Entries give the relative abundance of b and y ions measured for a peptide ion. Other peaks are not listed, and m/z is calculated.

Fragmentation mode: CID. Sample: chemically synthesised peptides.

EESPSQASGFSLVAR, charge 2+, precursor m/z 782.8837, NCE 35
246.156 = 71 y2,
259.092 = 9 b2,
345.224 = 100 y3,
346.124 = 34 b3,
375.219 = 1 y7(2+),
443.177 = 4 b4,
454.253 = 10 y9(2+),
458.309 = 108 y4,
518.283 = 4 y10(2+),
530.209 = 15 b5,
545.341 = 285 y5,
561.799 = 12 y11(2+),
610.325 = 1000 y12(2+),
653.841 = 724 y13(2+),
658.268 = 65 b6,
692.409 = 86 y6,
718.362 = 21 y14(2+),
729.305 = 122 b7,
749.430 = 333 y7,
816.337 = 51 b8,
836.462 = 552 y8,
873.358 = 15 b9,
907.500 = 453 y9,
1020.427 = 75 b10,
1035.558 = 85 y10,
1107.459 = 22 b11,
1122.590 = 42 y11,
1219.643 = 187 y12,
1220.543 = 118 b12,
1306.675 = 54 y13,
1319.611 = 78 b13,
1390.649 = 33 b14,
1435.718 = 1 y14

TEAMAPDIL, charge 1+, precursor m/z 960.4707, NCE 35
302.135 = 10 b3,
360.213 = 2 y3,
433.175 = 7 b4,
457.266 = 730 y4,
504.212 = 105 b5,
528.303 = 214 y5,
601.265 = 10 b6,
659.343 = 73 y6,
716.292 = 51 b7,
730.380 = 70 y7,
829.376 = 1000 b8,
859.423 = 2 y8

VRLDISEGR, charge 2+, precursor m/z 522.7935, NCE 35
175.119 = 34 y1,
232.140 = 701 y2,
256.177 = 90 b2,
281.153 = 2 y5(2+),
299.190 = 2 b5(2+),
361.183 = 23 y3,
369.261 = 35 b3,
395.209 = 10 y7(2+),
407.227 = 5 b7(2+),
435.738 = 6 b8(2+),
448.215 = 134 y4,
473.259 = 40 y8(2+),
484.288 = 909 b4,
561.299 = 960 y5,
597.372 = 134 b5,
676.326 = 166 y6,
684.404 = 108 b6,
789.410 = 463 y7,
813.446 = 1000 b7,
870.468 = 134 b8

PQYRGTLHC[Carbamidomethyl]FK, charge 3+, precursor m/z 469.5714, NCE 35
147.113 = 27 y1,
226.119 = 128 b2,
273.145 = 26 b4(2+),
294.181 = 73 y2,
296.139 = 135 y4(2+),
301.656 = 14 b5(2+),
352.180 = 59 b6(2+),
352.681 = 59 y5(2+),
389.182 = 17 b3,
403.205 = 15 y6(2+),
408.722 = 62 b7(2+),
431.716 = 43 y7(2+),
454.212 = 150 y3,
477.251 = 118 b8(2+),
509.766 = 30 y8(2+),
545.283 = 17 b4,
557.267 = 347 b9(2+),
591.271 = 1000 y4,
591.298 = 1000 y9(2+),
602.305 = 12 b5,
630.801 = 345 b10(2+),
655.327 = 629 y10(2+),
703.352 = 38 b6,
704.355 = 83 y5,
805.403 = 5 y6,
816.436 = 70 b7,
862.424 = 19 y7,
953.495 = 16 b8,
1018.525 = 1 y8,
1181.588 = 1 y9

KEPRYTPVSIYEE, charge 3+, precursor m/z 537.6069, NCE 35
178.102 = 1 b3(2+),
256.153 = 1 b4(2+),
258.145 = 5 b2,
277.103 = 84 y2,
337.685 = 3 b5(2+),
355.198 = 2 b3,
388.208 = 14 b6(2+),
436.735 = 6 b7(2+),
440.166 = 121 y3,
486.269 = 147 b8(2+),
511.299 = 3 b4,
529.785 = 18 b9(2+),
553.250 = 11 y4,
586.327 = 395 b10(2+),
628.812 = 3 y10(2+),
640.282 = 37 y5,
667.859 = 617 b11(2+),
674.362 = 6 b5,
677.338 = 12 y11(2+),
732.380 = 1000 b12(2+),
739.351 = 2 y6,
741.859 = 14 y12(2+),
775.410 = 2 b6,
836.404 = 4 y7,
872.462 = 1 b7,
937.451 = 1 y8,
971.531 = 1 b8,
1058.563 = 1 b9,
1100.515 = 1 y9,
1171.647 = 1 b10,
1334.710 = 1 b11

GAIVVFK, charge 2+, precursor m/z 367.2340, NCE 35
129.066 = 189 b2,
147.113 = 37 y1,
242.150 = 293 b3,
246.663 = 2 y4(2+),
294.181 = 141 y2,
303.205 = 828 y5(2+),
338.723 = 32 y6(2+),
341.218 = 223 b4,
393.250 = 420 y3,
440.287 = 111 b5,
492.318 = 985 y4,
587.355 = 62 b6,
605.402 = 1000 y5,
676.439 = 1 y6

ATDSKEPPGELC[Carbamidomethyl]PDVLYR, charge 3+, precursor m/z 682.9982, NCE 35
226.137 = 6 y3(2+),
252.127 = 5 b5(2+),
288.119 = 9 b3,
333.184 = 3 y5(2+),
338.182 = 47 y2,
365.174 = 9 b7(2+),
375.151 = 21 b4,
381.711 = 179 y6(2+),
413.701 = 6 b8(2+),
442.211 = 19 b9(2+),
451.266 = 55 y3,
461.726 = 160 y7(2+),
503.246 = 41 b5,
506.733 = 124 b10(2+),
518.268 = 108 y8(2+),
550.335 = 75 y4,
563.275 = 319 b11(2+),
611.300 = 26 y10(2+),
632.289 = 148 b6,
643.290 = 899 b12(2+),
659.827 = 65 y11(2+),
665.362 = 335 y5,
708.353 = 228 y12(2+),
729.341 = 31 b7,
749.330 = 24 b14(2+),
762.414 = 1000 y6,
772.874 = 72 y13(2+),
798.864 = 42 b15(2+),
826.394 = 6 b8,
836.922 = 22 y14(2+),
855.406 = 60 b16(2+),
880.438 = 94 y15(2+),
883.416 = 36 b9,
922.445 = 312 y7,
936.938 = 45 b17(2+),
937.951 = 411 y16(2+),
988.475 = 6 y17(2+),
1012.458 = 152 b10,
1035.529 = 49 y8,
1125.542 = 126 b11,
1164.572 = 3 y9,
1221.593 = 5 y10,
1285.573 = 64 b12,
1415.699 = 4 y12,
1544.741 = 1 y13

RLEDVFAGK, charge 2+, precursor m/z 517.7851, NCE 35
147.113 = 19 y1,
204.134 = 496 y2,
261.158 = 1 y5(2+),
270.192 = 72 b2,
275.171 = 523 y3,
307.169 = 5 b5(2+),
380.703 = 22 b6(2+),
383.193 = 12 y7(2+),
399.235 = 285 b3,
416.222 = 98 b7(2+),
422.240 = 285 y4,
444.732 = 27 b8(2+),
514.262 = 220 b4,
521.308 = 33 y5,
613.330 = 459 b5,
636.335 = 100 y6,
760.399 = 719 b6,
765.378 = 30 y7,
831.436 = 1000 b7,
878.462 = 83 y8,
888.457 = 691 b8

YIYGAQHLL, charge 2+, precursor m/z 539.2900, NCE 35
245.186 = 9 y2,
277.155 = 323 b2,
382.245 = 56 y3,
401.216 = 192 y7(2+),
417.201 = 15 b7(2+),
440.218 = 94 b3,
457.758 = 12 y8(2+),
473.743 = 113 b8(2+),
497.239 = 25 b4,
510.303 = 71 y4,
568.277 = 35 b5,
581.341 = 39 y5,
638.362 = 230 y6,
696.335 = 21 b6,
801.425 = 1000 y7,
833.394 = 33 b7,
914.509 = 8 y8,
946.478 = 26 b8

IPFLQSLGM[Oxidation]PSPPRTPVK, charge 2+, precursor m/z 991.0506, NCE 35
343.234 = 113 y3,
358.213 = 152 b3,
444.282 = 44 y4,
471.297 = 103 b4,
563.308 = 19 y10(2+),
599.355 = 140 b5,
600.383 = 86 y5,
648.361 = 83 y12(2+),
686.387 = 108 b6,
691.877 = 43 y13(2+),
697.436 = 123 y6,
769.413 = 96 b14(2+),
794.488 = 844 y7,
799.471 = 135 b7,
812.448 = 77 y15(2+),
819.937 = 144 b15(2+),
856.493 = 213 b8,
868.464 = 145 b16(2+),
881.520 = 109 y8,
934.509 = 560 y17(2+),
978.573 = 1000 y9,
1003.528 = 148 b9,
1100.581 = 48 b10,
1125.609 = 150 y10,
1182.630 = 446 y11,
1187.613 = 224 b11,
1284.666 = 10 b12,
1295.714 = 143 y12,
1381.718 = 30 b13,
1382.746 = 201 y13,
1510.805 = 99 y14,
1537.820 = 123 b14,
1623.889 = 32 y15,
1638.867 = 140 b15,
1735.920 = 7 b16,
1770.957 = 12 y16,
1834.988 = 26 b17,
1868.010 = 6 y17

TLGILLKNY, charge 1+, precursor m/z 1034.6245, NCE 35
296.124 = 13 y2,
385.245 = 51 b4,
424.219 = 202 y3,
498.329 = 229 b5,
537.303 = 209 y4,
611.413 = 322 b6,
650.387 = 152 y5,
739.508 = 288 b7,
763.471 = 58 y6,
820.493 = 252 y7,
853.551 = 1000 b8

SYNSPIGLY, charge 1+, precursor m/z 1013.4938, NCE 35
295.165 = 1 y2,
352.187 = 5 y3,
365.146 = 9 b3,
452.178 = 40 b4,
465.271 = 4 y4,
549.230 = 26 b5,
562.324 = 585 y5,
649.356 = 189 y6,
662.314 = 152 b6,
719.336 = 86 b7,
763.398 = 89 y7,
832.420 = 1000 b8,
926.462 = 4 y8